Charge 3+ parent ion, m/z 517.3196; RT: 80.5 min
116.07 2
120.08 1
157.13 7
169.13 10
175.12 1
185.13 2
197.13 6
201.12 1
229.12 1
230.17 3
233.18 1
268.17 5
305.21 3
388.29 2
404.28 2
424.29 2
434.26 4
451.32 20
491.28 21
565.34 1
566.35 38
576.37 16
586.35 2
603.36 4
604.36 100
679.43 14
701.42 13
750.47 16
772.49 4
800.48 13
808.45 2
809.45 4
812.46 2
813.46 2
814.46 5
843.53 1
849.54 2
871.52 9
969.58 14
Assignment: (tmtpro)-EGLPVALDK(tmtpro)
Probability correct: 99%
Mods: a TMTpro tag on the N-terminus and a TMTpro tag on K9
Monoisotopic mass: 1548.9372 Da
Mass error: -0.2 ppm
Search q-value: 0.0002
Order taken from the database: none
Peaks accounted for:
- 157.13: int AL-CO
- 169.13: int PV-CO
- 185.13: int AL
- 197.13: int PV
- 201.12: int LD-CO
- 229.12: int LD
- 268.17: int GLP
- 305.21: cleaved tag
- 434.26: b1
- 451.32: y1
- 491.28: b2
- 566.35: y2
- 576.37: a3
- 586.35: b3-H2O
- 604.36: b3
- 679.43: y3
- 701.42: b4
- 750.47: y4
- 772.49: a5
- 800.48: b5
- 843.53: a6
- 849.54: y5
- 871.52: b6

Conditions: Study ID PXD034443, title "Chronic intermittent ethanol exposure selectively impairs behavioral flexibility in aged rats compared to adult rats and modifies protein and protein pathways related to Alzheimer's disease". The sample comes from Rattus norvegicus. Experimental condition: material: hippocampus; time: young adult (8 weeks old at start); tmt mix: ethanol gavage and water gavage rats; fraction: 3. The peptides come from proteins digested with trypsin. The experiment used Q Exactive HF as its mass spectrometer.